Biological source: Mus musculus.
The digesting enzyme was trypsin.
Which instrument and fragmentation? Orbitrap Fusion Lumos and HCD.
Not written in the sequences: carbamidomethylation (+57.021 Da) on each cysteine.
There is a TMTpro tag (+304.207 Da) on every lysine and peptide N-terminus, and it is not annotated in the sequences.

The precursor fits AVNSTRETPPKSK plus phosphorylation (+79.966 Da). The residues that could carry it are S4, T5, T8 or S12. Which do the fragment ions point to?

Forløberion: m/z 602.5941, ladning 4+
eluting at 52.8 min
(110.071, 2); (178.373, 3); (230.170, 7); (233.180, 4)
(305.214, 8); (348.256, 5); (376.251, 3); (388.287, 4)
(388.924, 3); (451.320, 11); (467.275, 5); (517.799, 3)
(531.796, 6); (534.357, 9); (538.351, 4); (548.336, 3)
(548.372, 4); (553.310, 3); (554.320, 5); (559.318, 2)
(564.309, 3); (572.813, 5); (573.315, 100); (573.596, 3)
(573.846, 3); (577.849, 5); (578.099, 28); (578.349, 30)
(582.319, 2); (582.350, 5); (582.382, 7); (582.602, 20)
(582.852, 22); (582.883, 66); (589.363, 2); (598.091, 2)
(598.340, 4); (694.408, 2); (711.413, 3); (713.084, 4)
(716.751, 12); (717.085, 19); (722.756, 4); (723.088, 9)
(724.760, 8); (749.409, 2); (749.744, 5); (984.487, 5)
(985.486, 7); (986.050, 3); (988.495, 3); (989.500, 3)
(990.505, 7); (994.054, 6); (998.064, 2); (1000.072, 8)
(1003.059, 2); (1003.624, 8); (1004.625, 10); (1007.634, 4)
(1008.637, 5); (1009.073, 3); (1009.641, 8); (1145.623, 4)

site: T8 | peptide: AVNSTRET(ph)PPKSK. It is T8, and not T5, that fits b6++ at 467.275 and b7++ at 531.796. A modification at T8 accounts for b6++ at 467.275 and b7++ at 531.796, whereas one at S4 does not. Agreement with y4++ at 534.357, y2+ at 538.351 and y5++ at 582.883 is found for T8 but not for S12.

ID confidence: 98%
Peaks accounted for: y1+ (451.320), y2+ (538.351), y4++ (534.357), y5++ (582.883), y5+++ (388.924), b1+ (376.251), b3+ (589.363), b6++ (467.275), b7++ (531.796), b8-H3PO4+ (1145.623), b8-H3PO4++ (573.315), a1+ (348.256), precursor-H3PO4++++ (578.099), precursor-H2O++++ (598.091), precursor-NH3++++ (598.340), cleaved tag (305.214), precursor-H3PO4++++ iso1 (578.349)